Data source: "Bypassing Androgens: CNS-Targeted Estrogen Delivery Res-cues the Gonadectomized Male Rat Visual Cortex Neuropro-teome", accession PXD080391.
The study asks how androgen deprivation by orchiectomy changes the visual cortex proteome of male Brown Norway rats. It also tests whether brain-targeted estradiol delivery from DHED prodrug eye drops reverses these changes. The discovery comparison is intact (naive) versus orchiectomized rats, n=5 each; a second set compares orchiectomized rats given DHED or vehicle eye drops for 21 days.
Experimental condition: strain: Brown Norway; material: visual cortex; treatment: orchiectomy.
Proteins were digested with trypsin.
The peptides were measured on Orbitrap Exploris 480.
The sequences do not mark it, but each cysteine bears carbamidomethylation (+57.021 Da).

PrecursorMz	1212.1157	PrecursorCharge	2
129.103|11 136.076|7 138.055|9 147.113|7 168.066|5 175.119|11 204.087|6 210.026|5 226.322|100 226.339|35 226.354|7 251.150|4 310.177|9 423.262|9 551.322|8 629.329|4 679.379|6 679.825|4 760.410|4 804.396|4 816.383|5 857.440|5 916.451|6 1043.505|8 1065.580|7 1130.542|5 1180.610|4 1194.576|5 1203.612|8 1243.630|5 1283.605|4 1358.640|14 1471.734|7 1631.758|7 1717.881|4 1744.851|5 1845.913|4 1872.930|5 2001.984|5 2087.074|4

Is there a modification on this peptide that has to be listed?
Nope.

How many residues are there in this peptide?
Its length is 20 residues.

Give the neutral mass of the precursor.
It comes to 2422.217 Da, via (m/z − 1.00728) × 2.

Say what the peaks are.
y1 +K = 147.11, y2 +Y = 310.18, y3 +L = 423.26, y4 +Q = 551.32, y5 +Q = 679.38, y8 +LCL = 1065.58, y9 +D = 1180.61, b5 = 629.33, b7 +VE = 857.44, b9 +GE = 1043.51, b10 +S = 1130.54, b11 +L = 1243.63, b12 +D = 1358.64, b12^2 = 679.83, b13 +L = 1471.73, b14 +C = 1631.76, b14^2 = 816.38, b15 +L = 1744.85, b16 +Q = 1872.93, y1-18 = 129.10, prec-17^2 = 1203.61, immonium Y = 136.08

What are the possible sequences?
ITREEVEGESLDLCLQQLYK
How sure: fairly confident, 90%

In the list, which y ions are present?
y1, y2, y3, y4, y5, y8 and y9.